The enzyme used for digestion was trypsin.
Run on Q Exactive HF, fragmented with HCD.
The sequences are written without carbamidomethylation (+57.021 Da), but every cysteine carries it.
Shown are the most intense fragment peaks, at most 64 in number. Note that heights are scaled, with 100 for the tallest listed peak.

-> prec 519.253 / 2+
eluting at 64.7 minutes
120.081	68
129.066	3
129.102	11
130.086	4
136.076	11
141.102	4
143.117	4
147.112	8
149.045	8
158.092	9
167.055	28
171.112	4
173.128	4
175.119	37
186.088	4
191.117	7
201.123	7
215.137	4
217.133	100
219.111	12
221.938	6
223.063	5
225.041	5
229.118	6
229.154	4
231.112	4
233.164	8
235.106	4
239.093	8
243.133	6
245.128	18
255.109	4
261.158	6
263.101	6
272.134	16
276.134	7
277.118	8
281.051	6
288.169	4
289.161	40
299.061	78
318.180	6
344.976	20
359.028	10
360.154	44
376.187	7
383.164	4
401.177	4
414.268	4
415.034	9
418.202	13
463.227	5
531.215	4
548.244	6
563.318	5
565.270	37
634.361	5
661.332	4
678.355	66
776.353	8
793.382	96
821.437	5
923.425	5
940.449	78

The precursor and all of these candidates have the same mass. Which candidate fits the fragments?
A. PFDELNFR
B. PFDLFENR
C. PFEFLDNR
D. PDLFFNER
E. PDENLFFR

Answer: B

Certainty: confident
Peak labels:
y(1): 175.119
y(2): 289.161
y(3): 418.202
y(4): 565.270
y(5): 678.355
y(6): 793.382
y(7): 940.449
b(2): 245.128
b(3): 360.154
y(1)-NH3: 158.092
y(2)-NH3: 272.134
y(3)-NH3: 401.177
y(4)-NH3: 548.244
y(5)-NH3: 661.332
y(6)-NH3: 776.353
y(7)-NH3: 923.425
a(2): 217.133
DL-CO internal: 201.123
DL internal: 229.118
LF-CO internal: 233.164
FD-CO internal: 235.106
LF internal: 261.158
FD internal: 263.101
FE internal: 277.118
FDL internal: 376.187
imm(F): 120.081